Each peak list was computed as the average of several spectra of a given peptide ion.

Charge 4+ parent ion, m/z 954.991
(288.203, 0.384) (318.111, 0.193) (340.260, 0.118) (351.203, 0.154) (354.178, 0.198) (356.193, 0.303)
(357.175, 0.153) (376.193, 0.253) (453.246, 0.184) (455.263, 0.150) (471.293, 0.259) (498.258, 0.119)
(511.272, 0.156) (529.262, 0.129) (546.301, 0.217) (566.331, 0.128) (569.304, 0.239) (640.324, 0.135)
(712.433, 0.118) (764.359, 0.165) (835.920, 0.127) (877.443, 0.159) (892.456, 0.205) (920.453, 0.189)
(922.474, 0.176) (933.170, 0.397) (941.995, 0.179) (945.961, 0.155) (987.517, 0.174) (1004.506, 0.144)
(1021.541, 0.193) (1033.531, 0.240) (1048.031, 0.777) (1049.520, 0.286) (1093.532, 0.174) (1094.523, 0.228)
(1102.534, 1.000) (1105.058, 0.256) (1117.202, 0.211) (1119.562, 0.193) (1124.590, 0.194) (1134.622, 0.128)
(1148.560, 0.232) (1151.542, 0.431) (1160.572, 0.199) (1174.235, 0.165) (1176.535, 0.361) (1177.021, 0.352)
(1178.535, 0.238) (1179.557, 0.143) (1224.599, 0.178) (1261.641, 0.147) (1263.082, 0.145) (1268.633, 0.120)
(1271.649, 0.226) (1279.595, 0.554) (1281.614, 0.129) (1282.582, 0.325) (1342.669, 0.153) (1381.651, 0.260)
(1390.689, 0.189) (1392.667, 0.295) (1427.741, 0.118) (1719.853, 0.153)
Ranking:
* LNQVNPQQVIFAQQNPDVIDQGVFHNDVIAVSNR	0.99
PTMs: none | Elemental formula: C167H262N50O53 | Matched intensity: 36% | Backbone bonds with an ion: 18 of 33 | Source protein: N-succinylarginine dihydrolase (astB, P76216) | Species: Escherichia coli
Identified fragments:
(288.203, 0.384)[none] (318.111, 0.193)[none] (340.260, 0.118)[none] (351.203, 0.154)[none] (354.178, 0.198)[int PQQ] (356.193, 0.303)[b(3)]
(357.175, 0.153)[int IDQ] (376.193, 0.253)[y(3)] (453.246, 0.184)[int PQQV] (455.263, 0.150)[b(4)] (471.293, 0.259)[none] (498.258, 0.119)[none]
(511.272, 0.156)[none] (529.262, 0.129)[none] (546.301, 0.217)[y(5)] (566.331, 0.128)[int PQQVI] (569.304, 0.239)[b(5)] (640.324, 0.135)[none]
(712.433, 0.118)[none] (764.359, 0.165)[none] (835.920, 0.127)[y(15)²⁺] (877.443, 0.159)[none] (892.456, 0.205)[y(16)²⁺] (920.453, 0.189)[none]
(922.474, 0.176)[b(8)] (933.170, 0.397)[none] (941.995, 0.179)[y(17)²⁺] (945.961, 0.155)[none] (987.517, 0.174)[y(9)] (1004.506, 0.144)[b(9)-NH3]
(1021.541, 0.193)[b(9)] (1033.531, 0.240)[none] (1048.031, 0.777)[y(19)²⁺] (1049.520, 0.286)[none] (1093.532, 0.174)[none] (1094.523, 0.228)[none]
(1102.534, 1.000)[none] (1105.058, 0.256)[y(20)²⁺] (1117.202, 0.211)[none] (1119.562, 0.193)[none] (1124.590, 0.194)[y(10)] (1134.622, 0.128)[b(10)]
(1148.560, 0.232)[none] (1151.542, 0.431)[none] (1160.572, 0.199)[y(21)-NH3²⁺] (1174.235, 0.165)[none] (1176.535, 0.361)[none] (1177.021, 0.352)[none]
(1178.535, 0.238)[none] (1179.557, 0.143)[none] (1224.599, 0.178)[y(22)-NH3²⁺] (1261.641, 0.147)[none] (1263.082, 0.145)[none] (1268.633, 0.120)[y(23)²⁺]
(1271.649, 0.226)[y(11)] (1279.595, 0.554)[none] (1281.614, 0.129)[none] (1282.582, 0.325)[none] (1342.669, 0.153)[none] (1381.651, 0.260)[none]
(1390.689, 0.189)[none] (1392.667, 0.295)[none] (1427.741, 0.118)[y(13)] (1719.853, 0.153)[none]

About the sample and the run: Derived from Escherichia coli. Fragmentation mode: HCD.